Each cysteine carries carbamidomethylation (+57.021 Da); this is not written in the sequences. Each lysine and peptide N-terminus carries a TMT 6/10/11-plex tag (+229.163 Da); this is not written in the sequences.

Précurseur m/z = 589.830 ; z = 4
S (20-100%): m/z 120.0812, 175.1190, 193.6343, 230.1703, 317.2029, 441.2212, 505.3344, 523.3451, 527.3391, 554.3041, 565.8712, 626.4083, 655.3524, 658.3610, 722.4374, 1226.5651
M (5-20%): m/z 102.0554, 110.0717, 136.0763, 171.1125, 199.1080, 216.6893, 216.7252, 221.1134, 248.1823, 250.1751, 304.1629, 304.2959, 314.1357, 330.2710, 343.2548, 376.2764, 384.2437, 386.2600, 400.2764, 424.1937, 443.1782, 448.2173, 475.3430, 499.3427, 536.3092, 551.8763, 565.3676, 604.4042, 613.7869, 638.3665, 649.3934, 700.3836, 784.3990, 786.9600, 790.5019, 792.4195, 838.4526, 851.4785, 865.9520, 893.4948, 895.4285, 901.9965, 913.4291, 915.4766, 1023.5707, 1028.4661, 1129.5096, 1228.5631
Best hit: SPIVFKPTDEETIHER (0.99)
Modified residues: only the fixed ones
Molecular formula: C100[13C]8H172N24[15N]2O32
Monoisotopic mass: 2355.2840 Da
Intensity explained: 74%
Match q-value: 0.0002
Precursor neutral mass: 2355.291 Da
Order not fixed by the main ion series: P2-I3
Fragment ions: 565.8712 b_6²⁺ | 527.3391 b_3 | 230.1703 intact tag | 120.0812 immonium F | 441.2212 y_3 | 626.4083 b_4 | 1226.5651 y_10 | 655.3524 y_5 | 317.2029 b_1 | 554.3041 y_4 | 505.3344 internal FK | 722.4374 b_9²⁺ | 175.1190 y_1 | 865.9520 y_12²⁺ | 1028.4661 y_8 | 784.3990 y_6 | 604.4042 internal VFK | 851.4785 b_11²⁺ | 304.1629 y_2 | 792.4195 y_11²⁺ | 913.4291 y_7 | 110.0717 immonium H | 221.1134 y_3²⁺ | 386.2600 a_2 | 1129.5096 y_9 | 314.1357 internal PTD | 102.0554 immonium E | 786.9600 b_10²⁺ | 915.4766 y_13²⁺ | 613.7869 y_10²⁺ | 499.3427 a_3 | 901.9965 b_12²⁺ | 893.4948 b_12-NH3²⁺ | 448.2173 y_7-H2O²⁺ | 171.1125 internal PT-CO | 443.1782 internal PTDE | 895.4285 y_7-H2O | 199.1080 internal PT | 424.1937 y_3-NH3

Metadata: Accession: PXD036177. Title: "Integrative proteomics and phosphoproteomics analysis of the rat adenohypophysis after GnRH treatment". Organism: Rattus norvegicus. Experimental condition: material: adenohypophysis; multiplexed conditions: negative control and GnRH (gonadorelin) treated. Cleaved with trypsin. Instrument: Q Exactive HF (fragmentation by HCD).